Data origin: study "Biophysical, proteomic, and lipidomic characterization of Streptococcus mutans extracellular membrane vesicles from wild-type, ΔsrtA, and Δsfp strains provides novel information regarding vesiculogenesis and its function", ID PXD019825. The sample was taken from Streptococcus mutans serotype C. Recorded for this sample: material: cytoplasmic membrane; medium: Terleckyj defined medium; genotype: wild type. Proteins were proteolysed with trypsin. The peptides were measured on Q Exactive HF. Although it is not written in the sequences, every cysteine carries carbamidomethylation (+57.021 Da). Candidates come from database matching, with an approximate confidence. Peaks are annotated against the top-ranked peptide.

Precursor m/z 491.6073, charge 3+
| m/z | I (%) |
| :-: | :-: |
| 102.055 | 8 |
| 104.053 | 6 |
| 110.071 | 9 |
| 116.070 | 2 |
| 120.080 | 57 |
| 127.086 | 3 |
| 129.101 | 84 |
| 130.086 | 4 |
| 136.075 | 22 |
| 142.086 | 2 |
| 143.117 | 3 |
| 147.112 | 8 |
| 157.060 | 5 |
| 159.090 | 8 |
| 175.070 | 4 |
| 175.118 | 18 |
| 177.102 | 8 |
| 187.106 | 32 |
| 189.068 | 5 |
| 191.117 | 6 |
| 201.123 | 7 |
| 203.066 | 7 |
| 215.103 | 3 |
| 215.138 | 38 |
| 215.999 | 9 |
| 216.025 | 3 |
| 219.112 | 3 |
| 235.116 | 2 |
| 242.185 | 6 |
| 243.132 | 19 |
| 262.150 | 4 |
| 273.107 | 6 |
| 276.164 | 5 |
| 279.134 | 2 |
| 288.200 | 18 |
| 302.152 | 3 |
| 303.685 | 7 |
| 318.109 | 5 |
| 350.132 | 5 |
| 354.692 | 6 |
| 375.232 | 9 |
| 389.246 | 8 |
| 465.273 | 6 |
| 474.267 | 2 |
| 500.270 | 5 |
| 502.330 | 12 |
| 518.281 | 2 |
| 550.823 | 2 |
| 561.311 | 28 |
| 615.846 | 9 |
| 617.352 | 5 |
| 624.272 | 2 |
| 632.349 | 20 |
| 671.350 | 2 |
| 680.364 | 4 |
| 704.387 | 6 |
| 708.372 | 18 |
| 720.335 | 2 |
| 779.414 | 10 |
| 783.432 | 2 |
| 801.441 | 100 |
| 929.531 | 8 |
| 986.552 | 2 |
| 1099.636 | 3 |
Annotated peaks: immonium E at 102.055; immonium M at 104.053; y1 at 175.118; a2 at 215.138; b2 at 243.132; y2 at 276.164; MGL internal at 302.152; EMG internal at 318.109; y3 at 389.246; y8²⁺ at 465.273; y4 at 502.330; y11²⁺ at 615.846; y5 at 617.352; y12-H2O²⁺ at 671.350; y12²⁺ at 680.364; y6 at 704.387; y7-H2O at 783.432; y7 at 801.441; y8 at 929.531; y10 at 1099.636
Possible peptides:
#1 LEMGLKPSDILTR [secure, 99%]
Elemental formula: C64H113N17O20S
Precursor error: -4.6 ppm
Share of listed intensity explained: 37%
Bonds covered: 11 of 12
Protein: Dihydroxy-acid dehydratase (ilvD, Q8DRT7)
Protein positions: 249-261
Species: Streptococcus mutans
Measured neutral mass: 1471.800 Da
Order not fixed by the main ion series: G4-L5